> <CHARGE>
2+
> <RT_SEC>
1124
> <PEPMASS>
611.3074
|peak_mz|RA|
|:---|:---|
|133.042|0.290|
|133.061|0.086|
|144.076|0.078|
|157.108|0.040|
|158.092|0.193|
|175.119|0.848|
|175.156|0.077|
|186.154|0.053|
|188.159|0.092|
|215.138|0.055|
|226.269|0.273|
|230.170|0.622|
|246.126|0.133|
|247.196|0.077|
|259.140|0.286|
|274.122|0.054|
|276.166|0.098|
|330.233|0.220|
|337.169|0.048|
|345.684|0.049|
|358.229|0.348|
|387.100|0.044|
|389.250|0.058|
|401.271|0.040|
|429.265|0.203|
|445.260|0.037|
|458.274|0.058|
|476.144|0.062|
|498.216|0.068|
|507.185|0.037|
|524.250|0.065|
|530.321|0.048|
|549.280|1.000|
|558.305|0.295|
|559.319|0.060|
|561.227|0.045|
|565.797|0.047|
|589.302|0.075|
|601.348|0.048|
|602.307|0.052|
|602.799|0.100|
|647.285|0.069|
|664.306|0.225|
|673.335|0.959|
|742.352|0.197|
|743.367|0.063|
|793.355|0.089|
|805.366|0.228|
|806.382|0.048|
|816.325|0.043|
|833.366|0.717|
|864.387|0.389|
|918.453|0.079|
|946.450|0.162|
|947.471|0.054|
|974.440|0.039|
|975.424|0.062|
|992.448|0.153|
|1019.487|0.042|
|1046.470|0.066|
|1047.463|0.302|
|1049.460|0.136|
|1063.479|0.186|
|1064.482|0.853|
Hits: {"(tmt)-QAEDC(cam)ITR": 0.99}
Modified residues: a TMT 6/10/11-plex tag on the N-terminus and carbamidomethylation on C5 | Calculated mass: 1220.6022 Da | Intensity explained: 68% | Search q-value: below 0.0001 | Protein match: Glutathione S-transferase LANCL1 (LANCL1, O43813) | Position in protein: 129-136 | Organism: Homo sapiens | Measured neutral mass: 1220.600 Da | Residues whose order the peaks leave open: none
Ions assigned: y(1) 175.119 | y(2) 276.166 | y(3) 389.250 | y(4) 549.280 | y(5) 664.306 | y(6) 793.355 | y(7) 864.387 | b(1) 358.229 | b(2) 429.265 | b(3) 558.305 | b(4) 673.335 | b(5) 833.366 | b(6) 946.450 | y(1)-H2O 157.108 | y(1)-NH3 158.092 | y(2)-NH3 259.140 | y(5)-NH3 647.285 | a(1) 330.233 | a(2) 401.271 | a(5) 805.366 | a(6) 918.453 | p-H2O++ 602.307 | p-NH3++ 602.799 | internal-IT 215.138 | internal-C(cam)I-CO 246.126 | internal-C(cam)I 274.122 | internal-AEDC(cam) 476.144 | imm. C(cam) 133.042 | tag ion 230.170

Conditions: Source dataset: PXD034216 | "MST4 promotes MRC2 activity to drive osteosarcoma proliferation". In terms of species, the sample is from Homo sapiens. Experimental condition: strain: SaOS-2; material: osteosarcoma cells; tmt mix: MST4 overexpression and empty vector control, three replicates each. Proteolysis was carried out with trypsin. Peptides were fragmented with HCD and the spectra were recorded on Orbitrap Fusion.